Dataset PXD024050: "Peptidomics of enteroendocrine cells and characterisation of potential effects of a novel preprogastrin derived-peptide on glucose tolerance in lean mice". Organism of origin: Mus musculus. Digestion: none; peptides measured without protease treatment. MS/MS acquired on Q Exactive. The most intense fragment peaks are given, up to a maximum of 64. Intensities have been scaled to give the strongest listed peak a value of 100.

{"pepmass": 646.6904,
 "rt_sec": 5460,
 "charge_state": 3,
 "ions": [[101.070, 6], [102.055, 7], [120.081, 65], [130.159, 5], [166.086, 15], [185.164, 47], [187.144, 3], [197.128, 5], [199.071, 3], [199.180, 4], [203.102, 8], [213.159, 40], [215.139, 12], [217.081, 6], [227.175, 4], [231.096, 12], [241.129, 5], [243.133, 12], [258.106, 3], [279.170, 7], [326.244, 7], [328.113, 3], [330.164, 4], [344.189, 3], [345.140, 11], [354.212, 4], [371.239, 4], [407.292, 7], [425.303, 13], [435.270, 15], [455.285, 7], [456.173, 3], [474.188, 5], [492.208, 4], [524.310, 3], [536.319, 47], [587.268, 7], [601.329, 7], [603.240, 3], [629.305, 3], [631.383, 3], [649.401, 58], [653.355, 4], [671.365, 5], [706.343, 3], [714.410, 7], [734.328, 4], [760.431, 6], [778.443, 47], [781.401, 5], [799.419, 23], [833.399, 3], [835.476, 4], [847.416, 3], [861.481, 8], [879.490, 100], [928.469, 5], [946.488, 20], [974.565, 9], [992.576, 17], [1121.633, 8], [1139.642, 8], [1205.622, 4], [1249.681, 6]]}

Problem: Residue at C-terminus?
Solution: F, that is, phenylalanine.

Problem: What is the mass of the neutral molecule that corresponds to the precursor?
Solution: Multiplying (m/z − 1.00728) by 3 gives a neutral mass of 1937.049 Da.

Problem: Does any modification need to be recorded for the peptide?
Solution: No, none.

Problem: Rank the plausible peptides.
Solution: VLLESEQFLTELTRLF
Confidence in the match: almost certain
Could also be: none

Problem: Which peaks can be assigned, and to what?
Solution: 101.070 = imm Q, 102.055 = imm E, 120.081 = imm F, 166.086 = y1, 185.164 = a2, 187.144 = int. LT-28, 197.128 = int. LT-18, 199.071 = int. ES-18, 199.180 = int. LL-28, 203.102 = int. TE-28, 213.159 = b2, 215.139 = int. LT, 217.081 = int. ES, 227.175 = int. LL, 231.096 = int. TE, 243.133 = int. LE, 258.106 = int. EQ, 279.170 = y2, 326.244 = b3, 330.164 = int. LES, 345.140 = int. SEQ, 371.239 = int. LTR, 435.270 = y3, 455.285 = b4, 492.208 = int. SEQF, 524.310 = b5-18, 536.319 = y4, 649.401 = y5, 653.355 = b6-18, 671.365 = b6, 760.431 = y6-18, 778.443 = y6, 781.401 = b7-18, 799.419 = b7, 861.481 = y7-18, 879.490 = y7, 928.469 = b8-18, 946.488 = b8, 974.565 = y8-18, 992.576 = y8, 1121.633 = y9-18, 1139.642 = y9, 1249.681 = y10-18